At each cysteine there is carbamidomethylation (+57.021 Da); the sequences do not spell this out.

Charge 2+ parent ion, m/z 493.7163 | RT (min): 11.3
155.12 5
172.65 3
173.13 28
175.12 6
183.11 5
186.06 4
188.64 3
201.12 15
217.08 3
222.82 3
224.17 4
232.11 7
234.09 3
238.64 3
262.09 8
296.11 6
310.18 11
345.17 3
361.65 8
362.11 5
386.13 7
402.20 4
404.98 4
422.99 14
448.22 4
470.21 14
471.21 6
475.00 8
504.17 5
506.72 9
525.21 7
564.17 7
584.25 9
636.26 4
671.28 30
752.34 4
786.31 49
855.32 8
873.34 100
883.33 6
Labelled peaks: y2 (310.18), y3 (470.21), y4 (584.25), y5 (671.28), y6 (786.31), y7 (873.34), b2 (201.12), y7-H2O (855.32), b2-H2O (183.11), a2 (173.13), internal-SNC (362.11)
Leading candidate: LSDSNCYK (prob. 99%)
Molecular formula: C40H63N11O16S | Error: +0.6 ppm | Explained intensity: 63% | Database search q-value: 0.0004 | Precursor neutral mass: 985.418 Da | Order not fixed by the main ion series: Y7-K8

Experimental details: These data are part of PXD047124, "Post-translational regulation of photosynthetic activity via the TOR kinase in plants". Material from Nicotiana benthamiana was analysed. Recorded for this sample: material: leaf; treatment: biotin labelling; time: 30 min; extract: streptavidin enrichment of biotinylated proteins. Digestion was done with trypsin. Note that the data were acquired on Q Exactive with HCD fragmentation.